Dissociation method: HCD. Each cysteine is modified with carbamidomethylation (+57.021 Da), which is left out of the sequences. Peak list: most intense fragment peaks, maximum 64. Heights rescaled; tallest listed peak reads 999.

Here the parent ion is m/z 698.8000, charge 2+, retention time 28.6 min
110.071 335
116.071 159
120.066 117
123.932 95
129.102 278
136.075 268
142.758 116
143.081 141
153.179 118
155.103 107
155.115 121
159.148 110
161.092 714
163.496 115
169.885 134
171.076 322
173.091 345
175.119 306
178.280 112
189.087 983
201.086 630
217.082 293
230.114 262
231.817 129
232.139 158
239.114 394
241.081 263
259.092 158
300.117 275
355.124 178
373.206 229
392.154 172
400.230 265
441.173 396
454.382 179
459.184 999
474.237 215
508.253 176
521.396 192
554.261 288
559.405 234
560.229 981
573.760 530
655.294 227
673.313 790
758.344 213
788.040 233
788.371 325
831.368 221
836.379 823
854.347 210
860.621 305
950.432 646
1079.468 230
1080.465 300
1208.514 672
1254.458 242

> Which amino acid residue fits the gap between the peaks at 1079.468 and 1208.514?
The step is 129.046; glutamate (E) has residue mass 129.043 and matches it.

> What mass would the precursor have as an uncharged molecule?
A neutral mass of 1395.585 Da follows from (m/z − 1.00728) × 2.

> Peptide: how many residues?
It contains 12 residues.

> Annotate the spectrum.
y1 +T at 120.066 | y4 +HSD at 459.184 | y5 +T at 560.229 | y6 +L at 673.313 | y7 +Y at 836.379 | y8 +N at 950.432 | y9 +E at 1079.468 | y10 +E at 1208.514 | b2 +TS at 189.087 | y2-H2O at 217.082 | y4-H2O at 441.173 | y6-H2O at 655.294 | b2-H2O at 171.076 | b3-H2O at 300.117 | a2 at 161.092 | TH internal at 239.114 | EE-H2O internal at 241.081 | EE internal at 259.092 | imm. H at 110.071 | imm. Y at 136.075 | y9 isotope at 1080.465

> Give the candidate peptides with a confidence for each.
TSEENYLTHSDT
Conf.: near certain

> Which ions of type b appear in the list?
b2.

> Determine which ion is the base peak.
The peak at m/z 459.184 belongs to y4, i.e. the last 4 residues (HSDT), charge 1+.